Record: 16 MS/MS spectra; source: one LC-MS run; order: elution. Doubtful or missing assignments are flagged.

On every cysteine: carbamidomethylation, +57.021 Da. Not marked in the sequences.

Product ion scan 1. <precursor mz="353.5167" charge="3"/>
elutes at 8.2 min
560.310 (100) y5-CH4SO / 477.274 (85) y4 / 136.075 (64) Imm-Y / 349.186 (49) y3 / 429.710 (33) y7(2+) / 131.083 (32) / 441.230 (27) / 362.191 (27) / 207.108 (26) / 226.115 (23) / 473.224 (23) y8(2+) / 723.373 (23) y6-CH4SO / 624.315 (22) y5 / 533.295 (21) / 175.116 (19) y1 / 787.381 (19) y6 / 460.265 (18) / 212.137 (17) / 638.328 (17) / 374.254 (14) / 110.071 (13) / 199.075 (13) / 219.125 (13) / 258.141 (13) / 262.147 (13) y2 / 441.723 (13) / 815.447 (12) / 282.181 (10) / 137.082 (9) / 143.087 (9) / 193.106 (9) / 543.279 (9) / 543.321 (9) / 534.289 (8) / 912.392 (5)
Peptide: ISAYM(+15.99)KSSR
ID confidence: high, 90%
Intensity explained: 55% | Precursor neutral mass: 1057.528 Da

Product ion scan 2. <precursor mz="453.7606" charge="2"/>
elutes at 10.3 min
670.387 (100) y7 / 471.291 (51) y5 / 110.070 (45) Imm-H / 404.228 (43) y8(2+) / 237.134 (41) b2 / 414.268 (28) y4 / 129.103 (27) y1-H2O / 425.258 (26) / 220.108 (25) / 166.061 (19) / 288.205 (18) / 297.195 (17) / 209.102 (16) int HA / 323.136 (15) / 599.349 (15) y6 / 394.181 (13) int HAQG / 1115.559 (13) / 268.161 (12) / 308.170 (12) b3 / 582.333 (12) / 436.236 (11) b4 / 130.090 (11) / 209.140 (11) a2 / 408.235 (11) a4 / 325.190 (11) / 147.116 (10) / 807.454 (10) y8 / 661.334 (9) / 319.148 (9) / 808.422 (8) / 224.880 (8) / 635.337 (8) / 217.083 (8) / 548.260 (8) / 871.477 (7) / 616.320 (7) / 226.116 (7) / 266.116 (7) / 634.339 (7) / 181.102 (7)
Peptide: VHAQGPGLK
ID confidence: very high, 99%
Intensity explained: 60% | Precursor neutral mass: 905.507 Da

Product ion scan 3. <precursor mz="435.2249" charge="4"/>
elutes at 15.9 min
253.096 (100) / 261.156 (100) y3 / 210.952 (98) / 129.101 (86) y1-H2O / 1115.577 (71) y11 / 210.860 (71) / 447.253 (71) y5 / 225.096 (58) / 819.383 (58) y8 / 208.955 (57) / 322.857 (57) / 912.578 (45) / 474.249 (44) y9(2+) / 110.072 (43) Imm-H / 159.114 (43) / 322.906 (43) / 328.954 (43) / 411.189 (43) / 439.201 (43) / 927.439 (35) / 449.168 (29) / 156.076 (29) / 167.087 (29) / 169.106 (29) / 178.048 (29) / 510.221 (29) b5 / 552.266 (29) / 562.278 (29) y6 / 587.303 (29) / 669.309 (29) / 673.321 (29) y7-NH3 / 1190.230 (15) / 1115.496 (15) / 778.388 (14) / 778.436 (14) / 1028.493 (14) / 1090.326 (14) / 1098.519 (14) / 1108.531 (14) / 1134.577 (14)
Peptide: ASVDHIPAKEQDSVGGK
ID confidence: high, 90%
Intensity explained: 34% | Precursor neutral mass: 1736.870 Da

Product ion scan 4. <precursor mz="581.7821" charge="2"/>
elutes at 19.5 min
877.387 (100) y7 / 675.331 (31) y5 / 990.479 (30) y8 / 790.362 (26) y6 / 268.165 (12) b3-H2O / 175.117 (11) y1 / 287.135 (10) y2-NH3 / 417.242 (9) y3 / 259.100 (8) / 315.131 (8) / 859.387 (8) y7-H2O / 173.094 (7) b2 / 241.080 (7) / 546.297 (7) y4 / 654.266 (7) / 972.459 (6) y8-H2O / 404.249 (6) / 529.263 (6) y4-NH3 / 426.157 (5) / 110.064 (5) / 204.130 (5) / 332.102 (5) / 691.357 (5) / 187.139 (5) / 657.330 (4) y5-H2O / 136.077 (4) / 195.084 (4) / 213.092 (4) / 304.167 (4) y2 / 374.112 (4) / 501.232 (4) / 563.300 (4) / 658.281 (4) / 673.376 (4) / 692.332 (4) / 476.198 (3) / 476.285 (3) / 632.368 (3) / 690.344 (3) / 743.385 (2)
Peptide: ATISDEEIER
ID confidence: very high, 99%
Intensity explained: 69% | Precursor neutral mass: 1161.550 Da

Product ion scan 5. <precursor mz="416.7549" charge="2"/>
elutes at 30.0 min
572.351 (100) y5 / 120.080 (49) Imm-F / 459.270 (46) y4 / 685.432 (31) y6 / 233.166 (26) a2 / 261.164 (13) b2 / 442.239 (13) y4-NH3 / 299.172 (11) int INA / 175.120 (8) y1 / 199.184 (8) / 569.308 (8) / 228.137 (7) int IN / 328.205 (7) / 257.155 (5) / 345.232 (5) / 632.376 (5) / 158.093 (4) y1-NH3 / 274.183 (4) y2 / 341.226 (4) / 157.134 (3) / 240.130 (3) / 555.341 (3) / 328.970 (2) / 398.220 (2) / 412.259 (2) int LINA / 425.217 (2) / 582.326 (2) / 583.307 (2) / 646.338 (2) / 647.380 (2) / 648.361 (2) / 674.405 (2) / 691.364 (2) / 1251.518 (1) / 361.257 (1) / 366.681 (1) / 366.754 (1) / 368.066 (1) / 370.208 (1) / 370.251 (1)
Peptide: FLINAVR
ID confidence: high, 95%
Competing matches: FLLNAVR, very low, 5%
The I/L forms fit the peaks equally well.
Intensity explained: 80% | Precursor neutral mass: 831.495 Da

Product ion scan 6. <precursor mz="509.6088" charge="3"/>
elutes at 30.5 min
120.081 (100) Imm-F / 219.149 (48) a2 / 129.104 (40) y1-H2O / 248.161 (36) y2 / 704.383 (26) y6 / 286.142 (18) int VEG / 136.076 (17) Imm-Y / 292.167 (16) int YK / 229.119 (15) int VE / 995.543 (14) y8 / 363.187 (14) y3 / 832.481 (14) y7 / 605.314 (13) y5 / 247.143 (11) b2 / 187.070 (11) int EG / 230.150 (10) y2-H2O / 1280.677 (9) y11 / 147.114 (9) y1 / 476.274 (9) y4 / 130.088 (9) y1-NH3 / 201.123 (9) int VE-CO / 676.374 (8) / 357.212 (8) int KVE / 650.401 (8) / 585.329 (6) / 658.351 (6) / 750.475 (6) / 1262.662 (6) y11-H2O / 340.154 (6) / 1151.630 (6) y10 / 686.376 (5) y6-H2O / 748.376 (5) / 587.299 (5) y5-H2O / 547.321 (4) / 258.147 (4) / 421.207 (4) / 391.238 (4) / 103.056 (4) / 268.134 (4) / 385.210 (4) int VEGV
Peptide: FVEGVYKVELDTK
ID confidence: very high, 99%
Intensity explained: 87% | Precursor neutral mass: 1525.805 Da

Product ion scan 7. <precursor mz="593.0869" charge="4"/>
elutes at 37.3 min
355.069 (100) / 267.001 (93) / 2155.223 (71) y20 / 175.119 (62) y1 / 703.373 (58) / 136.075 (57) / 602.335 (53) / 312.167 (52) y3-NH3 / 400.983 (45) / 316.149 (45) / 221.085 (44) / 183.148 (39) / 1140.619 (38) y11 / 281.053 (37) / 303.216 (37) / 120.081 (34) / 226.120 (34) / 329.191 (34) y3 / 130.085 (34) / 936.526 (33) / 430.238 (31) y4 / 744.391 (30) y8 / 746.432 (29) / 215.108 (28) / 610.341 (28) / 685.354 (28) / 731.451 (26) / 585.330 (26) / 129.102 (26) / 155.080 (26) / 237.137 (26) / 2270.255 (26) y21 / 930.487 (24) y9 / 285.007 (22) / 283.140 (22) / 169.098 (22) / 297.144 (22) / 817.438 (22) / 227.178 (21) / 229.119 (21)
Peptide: VDGPLPRPQLRPLWSGAVTPGR
ID confidence: high, 90%
Intensity explained: 24% | Precursor neutral mass: 2368.318 Da

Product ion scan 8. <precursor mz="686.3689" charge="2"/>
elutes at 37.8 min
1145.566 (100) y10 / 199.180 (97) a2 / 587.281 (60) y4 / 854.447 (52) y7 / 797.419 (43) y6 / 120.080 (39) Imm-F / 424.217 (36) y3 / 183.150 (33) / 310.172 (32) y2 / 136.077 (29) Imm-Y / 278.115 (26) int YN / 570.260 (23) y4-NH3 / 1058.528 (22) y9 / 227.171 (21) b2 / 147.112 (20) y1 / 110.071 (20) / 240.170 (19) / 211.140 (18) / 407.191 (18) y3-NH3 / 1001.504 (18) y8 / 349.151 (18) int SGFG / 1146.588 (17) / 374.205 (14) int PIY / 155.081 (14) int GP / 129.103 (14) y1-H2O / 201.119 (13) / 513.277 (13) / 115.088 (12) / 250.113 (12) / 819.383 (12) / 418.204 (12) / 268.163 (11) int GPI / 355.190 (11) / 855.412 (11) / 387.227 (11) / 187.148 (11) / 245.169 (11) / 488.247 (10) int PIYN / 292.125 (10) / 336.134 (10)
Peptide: IISGFGPIYNYK
ID confidence: very high, 99%
Intensity explained: 74% | Precursor neutral mass: 1370.723 Da

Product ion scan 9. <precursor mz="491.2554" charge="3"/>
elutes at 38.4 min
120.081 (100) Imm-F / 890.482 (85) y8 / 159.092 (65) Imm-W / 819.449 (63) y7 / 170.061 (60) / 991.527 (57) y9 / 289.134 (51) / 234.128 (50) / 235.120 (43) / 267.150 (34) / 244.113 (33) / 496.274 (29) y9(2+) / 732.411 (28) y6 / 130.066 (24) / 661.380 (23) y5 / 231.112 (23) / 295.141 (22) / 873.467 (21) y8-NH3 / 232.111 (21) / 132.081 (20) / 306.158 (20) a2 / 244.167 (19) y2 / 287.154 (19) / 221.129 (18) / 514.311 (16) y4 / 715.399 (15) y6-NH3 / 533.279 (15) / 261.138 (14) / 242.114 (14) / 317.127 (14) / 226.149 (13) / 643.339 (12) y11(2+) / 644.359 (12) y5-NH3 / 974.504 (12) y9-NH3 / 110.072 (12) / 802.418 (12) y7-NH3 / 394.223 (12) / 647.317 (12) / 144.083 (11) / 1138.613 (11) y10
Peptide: WFFTASAFRNPK
ID confidence: very high, 99%
Intensity explained: 53% | Precursor neutral mass: 1470.744 Da

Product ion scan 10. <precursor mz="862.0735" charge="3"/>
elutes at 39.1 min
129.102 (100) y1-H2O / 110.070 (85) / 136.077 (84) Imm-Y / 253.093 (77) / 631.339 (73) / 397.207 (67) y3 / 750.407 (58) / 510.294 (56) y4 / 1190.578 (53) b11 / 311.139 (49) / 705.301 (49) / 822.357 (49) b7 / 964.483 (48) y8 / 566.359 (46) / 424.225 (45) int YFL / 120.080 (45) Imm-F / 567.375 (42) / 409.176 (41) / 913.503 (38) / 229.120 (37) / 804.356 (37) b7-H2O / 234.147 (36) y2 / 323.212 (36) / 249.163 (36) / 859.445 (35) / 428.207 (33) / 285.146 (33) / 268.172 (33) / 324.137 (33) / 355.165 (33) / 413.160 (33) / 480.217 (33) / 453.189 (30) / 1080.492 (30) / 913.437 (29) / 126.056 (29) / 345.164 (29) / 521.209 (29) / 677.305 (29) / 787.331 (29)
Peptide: AEDNYKTTPAVLDSDGSYFLYSK
ID confidence: high, 90%
Intensity explained: 35% | Precursor neutral mass: 2583.199 Da

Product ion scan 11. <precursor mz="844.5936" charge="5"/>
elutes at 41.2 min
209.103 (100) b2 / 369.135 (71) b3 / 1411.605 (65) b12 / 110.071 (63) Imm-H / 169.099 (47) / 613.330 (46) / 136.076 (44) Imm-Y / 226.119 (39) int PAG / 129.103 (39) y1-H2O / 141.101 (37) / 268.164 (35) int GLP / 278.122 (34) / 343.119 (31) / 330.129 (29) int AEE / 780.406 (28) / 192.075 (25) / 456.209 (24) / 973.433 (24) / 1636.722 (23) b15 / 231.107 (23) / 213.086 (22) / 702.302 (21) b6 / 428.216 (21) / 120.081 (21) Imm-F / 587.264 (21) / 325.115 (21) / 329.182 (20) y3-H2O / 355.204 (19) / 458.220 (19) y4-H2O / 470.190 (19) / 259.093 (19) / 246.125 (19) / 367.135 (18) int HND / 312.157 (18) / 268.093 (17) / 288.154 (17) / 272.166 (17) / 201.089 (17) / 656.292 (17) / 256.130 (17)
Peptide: AHCIYGLHNDETPAGLPAVAEEFVEDKDVCKNYEEAK
ID confidence: low, 60%
Competing matches: anything else, low, 40%
Precursor neutral mass: 4217.932 Da

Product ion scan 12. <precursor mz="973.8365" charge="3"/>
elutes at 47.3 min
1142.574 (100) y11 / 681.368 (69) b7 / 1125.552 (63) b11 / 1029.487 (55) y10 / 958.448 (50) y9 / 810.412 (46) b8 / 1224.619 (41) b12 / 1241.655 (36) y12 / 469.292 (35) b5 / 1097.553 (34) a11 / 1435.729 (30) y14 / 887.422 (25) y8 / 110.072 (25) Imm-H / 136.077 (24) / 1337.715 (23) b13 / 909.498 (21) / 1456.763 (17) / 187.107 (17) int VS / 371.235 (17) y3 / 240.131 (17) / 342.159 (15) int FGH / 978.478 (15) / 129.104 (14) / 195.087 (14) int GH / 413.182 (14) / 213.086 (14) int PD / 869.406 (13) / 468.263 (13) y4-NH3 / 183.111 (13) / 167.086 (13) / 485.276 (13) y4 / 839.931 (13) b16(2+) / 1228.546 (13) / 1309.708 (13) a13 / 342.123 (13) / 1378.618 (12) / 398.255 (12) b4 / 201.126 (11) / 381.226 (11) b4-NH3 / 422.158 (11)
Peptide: RAAVAPDEVSEVIFGHVLAAGCGQNPVR
ID confidence: very high, 99%
Intensity explained: 78% | Precursor neutral mass: 2918.488 Da

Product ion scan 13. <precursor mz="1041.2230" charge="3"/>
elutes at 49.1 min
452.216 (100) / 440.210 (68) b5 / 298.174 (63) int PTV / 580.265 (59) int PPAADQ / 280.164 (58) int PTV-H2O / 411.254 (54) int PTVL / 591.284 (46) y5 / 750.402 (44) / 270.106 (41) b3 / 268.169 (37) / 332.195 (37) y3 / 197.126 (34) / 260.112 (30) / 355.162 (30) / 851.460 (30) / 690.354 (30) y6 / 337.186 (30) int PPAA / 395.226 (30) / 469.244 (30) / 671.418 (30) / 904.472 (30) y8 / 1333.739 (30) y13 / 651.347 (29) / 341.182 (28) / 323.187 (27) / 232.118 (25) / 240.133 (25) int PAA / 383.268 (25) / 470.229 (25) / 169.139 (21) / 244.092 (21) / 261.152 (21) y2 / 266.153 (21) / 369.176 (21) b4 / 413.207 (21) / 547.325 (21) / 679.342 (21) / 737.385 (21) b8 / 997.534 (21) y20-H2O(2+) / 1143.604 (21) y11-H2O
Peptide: GDPVAPTVLIFPPAADQVATGTVTIVCVANK
ID confidence: high, 90%
Intensity explained: 50% | Precursor neutral mass: 3120.647 Da

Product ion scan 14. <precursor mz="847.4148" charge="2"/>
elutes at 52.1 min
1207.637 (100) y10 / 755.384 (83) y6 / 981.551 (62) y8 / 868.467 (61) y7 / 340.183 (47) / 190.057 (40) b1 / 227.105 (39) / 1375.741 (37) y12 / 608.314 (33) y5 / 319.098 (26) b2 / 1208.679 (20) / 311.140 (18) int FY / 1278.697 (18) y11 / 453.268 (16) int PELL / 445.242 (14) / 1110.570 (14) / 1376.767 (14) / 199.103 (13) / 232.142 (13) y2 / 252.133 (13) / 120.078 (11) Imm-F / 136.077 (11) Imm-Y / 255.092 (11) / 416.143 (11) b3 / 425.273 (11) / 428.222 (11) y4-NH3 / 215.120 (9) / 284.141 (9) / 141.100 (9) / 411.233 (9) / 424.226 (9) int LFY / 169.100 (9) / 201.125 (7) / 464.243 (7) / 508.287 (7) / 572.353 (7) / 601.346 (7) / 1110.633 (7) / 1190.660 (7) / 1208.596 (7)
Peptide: (+42.01)-M(+15.99)EPAPELLFYVNGR
ID confidence: very high, 99%
Intensity explained: 66% | Precursor neutral mass: 1692.815 Da

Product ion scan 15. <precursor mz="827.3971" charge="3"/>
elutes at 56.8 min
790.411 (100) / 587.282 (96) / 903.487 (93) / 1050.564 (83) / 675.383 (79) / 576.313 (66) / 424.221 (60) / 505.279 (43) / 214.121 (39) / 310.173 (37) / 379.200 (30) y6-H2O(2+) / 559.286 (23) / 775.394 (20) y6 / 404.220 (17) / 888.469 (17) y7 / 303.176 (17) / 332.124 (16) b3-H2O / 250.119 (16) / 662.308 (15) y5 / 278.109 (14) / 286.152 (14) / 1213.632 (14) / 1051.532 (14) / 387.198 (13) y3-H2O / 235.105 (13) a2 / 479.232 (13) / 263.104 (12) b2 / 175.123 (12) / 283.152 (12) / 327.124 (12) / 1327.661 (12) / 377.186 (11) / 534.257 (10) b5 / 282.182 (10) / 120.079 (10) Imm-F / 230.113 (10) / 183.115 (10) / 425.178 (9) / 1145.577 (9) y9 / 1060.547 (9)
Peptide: DFSALESQLQDTQELLQEETR
ID confidence: high, 90%
Intensity explained: 15% | Precursor neutral mass: 2479.169 Da

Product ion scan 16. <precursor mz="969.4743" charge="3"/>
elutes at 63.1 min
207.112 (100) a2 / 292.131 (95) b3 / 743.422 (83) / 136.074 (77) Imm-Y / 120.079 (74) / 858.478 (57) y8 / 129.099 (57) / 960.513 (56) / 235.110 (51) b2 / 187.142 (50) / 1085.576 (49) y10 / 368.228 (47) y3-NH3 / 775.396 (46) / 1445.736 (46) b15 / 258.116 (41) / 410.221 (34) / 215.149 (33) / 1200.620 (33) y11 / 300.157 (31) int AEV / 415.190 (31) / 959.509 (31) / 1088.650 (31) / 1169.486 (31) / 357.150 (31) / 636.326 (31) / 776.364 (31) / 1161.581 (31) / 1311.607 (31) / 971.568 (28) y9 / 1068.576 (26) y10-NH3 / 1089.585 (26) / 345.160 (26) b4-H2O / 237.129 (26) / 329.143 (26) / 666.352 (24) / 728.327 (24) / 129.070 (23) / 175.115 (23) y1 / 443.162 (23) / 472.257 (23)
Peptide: AYGAEVAAALDDAVKNM(+15.99)DNLDSALSPLR
ID confidence: high, 90%
Intensity explained: 42% | Precursor neutral mass: 2905.401 Da

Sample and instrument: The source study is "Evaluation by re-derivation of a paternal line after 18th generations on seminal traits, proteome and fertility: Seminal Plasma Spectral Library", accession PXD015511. Material from Oryctolagus cuniculus was analysed. Pooled seminal plasma was resolved by 1D SDS-PAGE into 5 slices, in-gel trypsin digested, and analysed by nano-LC (C18, 30 min gradient) on a TripleTOF 5600 in data-dependent acquisition for a spectral library. The sample: strain: paternal line R; material: seminal plasma; extract: 1D SDS-PAGE gel slices, in-gel trypsin digest. Proteolysis: trypsin. The instrument in this experiment was TripleTOF 5600.